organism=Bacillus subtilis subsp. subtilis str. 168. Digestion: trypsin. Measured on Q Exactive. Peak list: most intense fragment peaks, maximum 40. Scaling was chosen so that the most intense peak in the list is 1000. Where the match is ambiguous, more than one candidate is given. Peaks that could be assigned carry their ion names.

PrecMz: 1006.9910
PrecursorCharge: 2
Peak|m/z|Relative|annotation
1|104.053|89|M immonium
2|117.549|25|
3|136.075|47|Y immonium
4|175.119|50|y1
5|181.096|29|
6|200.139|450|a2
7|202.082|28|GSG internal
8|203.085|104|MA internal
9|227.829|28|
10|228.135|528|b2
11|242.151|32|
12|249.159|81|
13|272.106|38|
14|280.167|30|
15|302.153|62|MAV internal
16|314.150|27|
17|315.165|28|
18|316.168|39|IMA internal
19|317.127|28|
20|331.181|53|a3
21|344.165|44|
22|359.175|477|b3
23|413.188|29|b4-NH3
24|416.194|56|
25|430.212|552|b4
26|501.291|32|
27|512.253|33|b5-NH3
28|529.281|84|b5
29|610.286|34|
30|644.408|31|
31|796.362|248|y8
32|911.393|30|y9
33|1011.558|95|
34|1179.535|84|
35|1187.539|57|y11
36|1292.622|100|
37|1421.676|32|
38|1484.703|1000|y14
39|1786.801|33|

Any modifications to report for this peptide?
Yes, the following: deamidation on N11.

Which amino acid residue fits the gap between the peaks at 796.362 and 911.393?
A residue mass of 115.027, that of asparagine (N) with deamidation, matches the observed gap of 115.031.

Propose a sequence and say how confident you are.
NIMAVPTVYLN[Deamidated]GESFGSGR [0.99]

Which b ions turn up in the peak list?
b2, b3, b4 and b5.

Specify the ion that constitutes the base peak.
m/z 1484.703 is due to y14, that is, the last 14 residues (PTVYLNGESFGSGR), charge 1+.

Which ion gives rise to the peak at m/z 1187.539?
Peak m/z 1187.539 -> y11: the last 11 residues (YLNGESFGSGR), charge 1+.

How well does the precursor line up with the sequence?
Calc. m/z 1006.9909, error +0.1 ppm.